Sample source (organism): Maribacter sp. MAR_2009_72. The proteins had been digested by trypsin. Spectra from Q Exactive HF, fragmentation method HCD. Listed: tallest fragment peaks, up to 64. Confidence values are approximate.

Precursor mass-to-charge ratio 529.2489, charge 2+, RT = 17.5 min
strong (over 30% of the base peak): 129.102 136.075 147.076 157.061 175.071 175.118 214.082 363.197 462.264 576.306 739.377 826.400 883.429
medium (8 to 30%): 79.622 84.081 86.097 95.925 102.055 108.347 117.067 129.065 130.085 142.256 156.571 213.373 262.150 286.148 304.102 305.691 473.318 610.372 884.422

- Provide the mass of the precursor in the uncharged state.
  Evaluating 2 × (m/z − 1.00728) gives 1056.483 Da.

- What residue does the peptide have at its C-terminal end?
  It is arginine (R).

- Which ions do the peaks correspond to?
  175.118 y1; 262.150 y2; 363.197 y3; 462.264 y4; 576.306 y5; 739.377 y6; 826.400 y7; 883.429 y8; 175.071 b2; 157.061 b2-H2O; 214.082 b3-H2O; 147.076 a2; 136.075 immonium Y

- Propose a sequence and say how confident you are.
  1. SSGSYNVTSR - high

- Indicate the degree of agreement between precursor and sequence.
  The computed m/z is 529.2491; the error is therefore -0.3 ppm.

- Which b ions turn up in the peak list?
  b2.

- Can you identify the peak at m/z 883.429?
  The peak at m/z 883.429 comes from y8, that is, the last 8 residues (GSYNVTSR), charge 1+.

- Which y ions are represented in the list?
  y1, y2, y3, y4, y5, y6, y7 and y8.